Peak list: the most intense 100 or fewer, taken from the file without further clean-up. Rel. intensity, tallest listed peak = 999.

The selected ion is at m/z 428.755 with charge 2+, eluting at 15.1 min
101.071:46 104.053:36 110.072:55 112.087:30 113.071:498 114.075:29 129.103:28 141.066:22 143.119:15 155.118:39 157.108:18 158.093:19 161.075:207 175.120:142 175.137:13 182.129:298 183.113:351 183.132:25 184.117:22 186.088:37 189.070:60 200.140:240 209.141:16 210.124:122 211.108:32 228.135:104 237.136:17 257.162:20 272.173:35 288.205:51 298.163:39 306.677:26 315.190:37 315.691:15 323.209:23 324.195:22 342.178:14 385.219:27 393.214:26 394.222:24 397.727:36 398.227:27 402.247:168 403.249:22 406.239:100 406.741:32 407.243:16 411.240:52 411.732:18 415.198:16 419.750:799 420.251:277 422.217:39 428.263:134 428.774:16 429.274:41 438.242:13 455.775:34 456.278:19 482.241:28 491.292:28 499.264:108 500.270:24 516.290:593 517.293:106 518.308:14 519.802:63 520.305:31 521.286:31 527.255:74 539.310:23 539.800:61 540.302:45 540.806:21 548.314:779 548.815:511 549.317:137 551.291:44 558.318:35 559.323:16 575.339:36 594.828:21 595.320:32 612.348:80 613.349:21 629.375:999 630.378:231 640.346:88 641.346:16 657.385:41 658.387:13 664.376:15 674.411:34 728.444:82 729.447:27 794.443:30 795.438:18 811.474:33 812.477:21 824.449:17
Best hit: QVLNNLR - 99%
Mods: none; Calculated mass: 855.4926 Da; Bonds covered: 6 of 6; Measured neutral mass: 855.495 Da
Interpreted peaks:
ion	m/z
y5	629.38
parent-H2O++	419.75
y4	516.29
parent-H2O++ isotope	420.25
a2	200.14
y5 isotope	630.38
y3	402.25
y1	175.12
b2-H2O	210.12
y4-NH3	499.26
y4 isotope	517.29
b2	228.14
y6	728.44
y5-NH3	612.35
y2	288.21
a1	101.07
b5-H2O	551.29
y5++	315.19
b2-NH3	211.11
imm R-NH3	112.09
y6 isotope	729.45
y3-NH3	385.22
y5-NH3++	306.68
y4-NH3 isotope	500.27
b3-H2O	323.21
b3-NH3	324.20
y3 isotope	403.25
y5-NH3 isotope	613.35
y1-NH3	158.09
y1-H2O	157.11
b6-H2O	664.38
y5++ isotope	315.69
internal-LNN	342.18

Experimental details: This one is from Desulfofundulus sp. TPOSR. Sample details: strain: TPOSR (DSM 110707); genome: GCF_011393055.1; material: cells; treatment: lactate (20 mM) as electron donor; time: mid-exponential phase. The digestion used trypsin. MS/MS on Orbitrap Exploris 480, fragmentation by HCD.